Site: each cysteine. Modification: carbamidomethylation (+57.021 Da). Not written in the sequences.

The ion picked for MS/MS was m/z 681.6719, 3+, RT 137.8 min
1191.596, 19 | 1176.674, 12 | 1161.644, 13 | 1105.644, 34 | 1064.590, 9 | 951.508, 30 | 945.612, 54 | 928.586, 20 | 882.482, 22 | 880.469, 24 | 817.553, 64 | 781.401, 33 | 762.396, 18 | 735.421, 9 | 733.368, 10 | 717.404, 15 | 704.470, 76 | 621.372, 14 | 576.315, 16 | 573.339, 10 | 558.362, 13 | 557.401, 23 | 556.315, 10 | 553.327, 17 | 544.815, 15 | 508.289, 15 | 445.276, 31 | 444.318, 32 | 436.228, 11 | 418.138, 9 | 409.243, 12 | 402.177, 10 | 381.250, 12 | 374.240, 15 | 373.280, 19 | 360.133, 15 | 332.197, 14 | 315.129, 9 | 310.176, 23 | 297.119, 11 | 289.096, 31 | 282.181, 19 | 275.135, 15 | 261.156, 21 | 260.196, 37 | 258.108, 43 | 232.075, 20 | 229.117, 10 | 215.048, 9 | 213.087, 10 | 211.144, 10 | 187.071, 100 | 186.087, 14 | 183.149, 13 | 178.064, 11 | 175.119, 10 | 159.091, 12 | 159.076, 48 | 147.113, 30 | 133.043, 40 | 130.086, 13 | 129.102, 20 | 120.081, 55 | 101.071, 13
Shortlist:
  [-17.0265]-QVVVEGQEPANFWMALGGK (confidence 0.99)
Mass error: +0.4 ppm | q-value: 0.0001 | Organism: Mus musculus | Neutral mass: 2041.994 Da
Ion assignments: {"120.081": "F immonium", "445.276": "y5", "147.113": "y1", "310.176": "b3", "261.156": "y3", "129.102": "y1-H2O", "282.181": "a3", "1191.596": "y11", "762.396": "y7", "576.315": "y6", "374.240": "y4", "130.086": "y1-NH3", "101.071": "Q immonium", "159.091": "W immonium", "409.243": "b4", "381.250": "a4", "297.119": "int. EGQ-H2O", "315.129": "int. EGQ"}
Probable second peptide in the scan: DAACQIFLAILK/2 at m/z 681.88, with b2 187.071, b3 258.108, y2 260.196, y3 373.280, b4 418.138, y4 444.318, y5 557.401, y6 704.470, y7 817.553, y8 945.612, y9 1105.644, y10 1176.674

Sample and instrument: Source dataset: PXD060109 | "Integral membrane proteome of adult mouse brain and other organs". The biological source of the sample is Mus musculus. Digest: trypsin.